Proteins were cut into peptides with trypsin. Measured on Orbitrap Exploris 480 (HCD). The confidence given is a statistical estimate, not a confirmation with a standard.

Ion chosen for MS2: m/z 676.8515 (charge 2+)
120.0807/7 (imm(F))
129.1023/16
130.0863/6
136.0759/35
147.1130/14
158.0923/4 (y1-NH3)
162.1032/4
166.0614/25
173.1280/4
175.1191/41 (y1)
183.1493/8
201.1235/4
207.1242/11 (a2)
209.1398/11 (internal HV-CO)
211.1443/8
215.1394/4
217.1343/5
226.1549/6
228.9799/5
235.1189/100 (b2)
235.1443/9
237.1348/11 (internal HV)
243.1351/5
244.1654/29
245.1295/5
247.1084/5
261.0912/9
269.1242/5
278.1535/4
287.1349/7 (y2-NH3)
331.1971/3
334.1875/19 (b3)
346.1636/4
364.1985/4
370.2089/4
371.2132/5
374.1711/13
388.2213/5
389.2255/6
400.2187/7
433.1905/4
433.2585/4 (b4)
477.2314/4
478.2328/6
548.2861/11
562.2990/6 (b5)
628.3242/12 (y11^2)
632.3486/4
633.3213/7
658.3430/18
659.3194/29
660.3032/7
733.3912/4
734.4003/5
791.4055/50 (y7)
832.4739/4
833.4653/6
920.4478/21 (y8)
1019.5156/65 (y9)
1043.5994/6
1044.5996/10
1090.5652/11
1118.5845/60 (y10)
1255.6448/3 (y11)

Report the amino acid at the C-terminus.
Residue: arginine (R).

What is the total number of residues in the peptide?
Residue count: 12.

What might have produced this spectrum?
PHVVEPSFGVER, probability 99%

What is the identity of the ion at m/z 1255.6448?
m/z 1255.6448, ion y11, the last 11 residues (HVVEPSFGVER), charge 1+.

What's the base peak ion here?
At m/z 235.1189 the ion is b2, which denotes the first 2 residues (PH), charge 1+.

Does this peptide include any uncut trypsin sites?
No missed sites.